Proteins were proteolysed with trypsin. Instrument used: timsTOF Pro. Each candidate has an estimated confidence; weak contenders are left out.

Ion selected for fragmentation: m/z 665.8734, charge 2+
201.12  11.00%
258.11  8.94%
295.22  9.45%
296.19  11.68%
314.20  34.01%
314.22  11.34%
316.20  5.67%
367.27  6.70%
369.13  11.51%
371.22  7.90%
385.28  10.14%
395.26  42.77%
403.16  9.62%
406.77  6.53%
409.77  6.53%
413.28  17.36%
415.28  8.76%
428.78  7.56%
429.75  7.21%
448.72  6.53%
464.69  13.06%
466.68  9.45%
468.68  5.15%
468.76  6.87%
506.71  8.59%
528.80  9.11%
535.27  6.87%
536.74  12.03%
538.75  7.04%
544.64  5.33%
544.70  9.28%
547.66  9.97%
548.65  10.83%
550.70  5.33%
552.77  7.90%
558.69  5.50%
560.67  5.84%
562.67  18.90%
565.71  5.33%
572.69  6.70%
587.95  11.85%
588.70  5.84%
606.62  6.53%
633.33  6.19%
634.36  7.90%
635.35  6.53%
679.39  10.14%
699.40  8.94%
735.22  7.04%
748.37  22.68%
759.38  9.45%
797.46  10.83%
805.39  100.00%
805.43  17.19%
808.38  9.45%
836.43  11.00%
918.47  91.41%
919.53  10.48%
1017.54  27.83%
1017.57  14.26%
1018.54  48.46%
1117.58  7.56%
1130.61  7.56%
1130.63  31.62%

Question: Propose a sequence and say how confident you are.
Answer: TVLVLGDVMLDR
Certainty: confident

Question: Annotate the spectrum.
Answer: 296.19 -> b_3-H2O, 314.20 -> b_3, 385.28 -> a_4, 395.26 -> b_4-H2O, 413.28 -> b_4, 633.33 -> y_5, 748.37 -> y_6, 805.39 -> y_7, 918.47 -> y_8, 1017.54 -> y_9, 1130.63 -> y_10

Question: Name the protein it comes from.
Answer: Bifunctional protein HldE (hldE, Q9A2C5), residues 16 to 27.

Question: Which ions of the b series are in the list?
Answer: b3 and b4.

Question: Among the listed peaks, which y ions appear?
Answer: y5, y6, y7, y8, y9 and y10.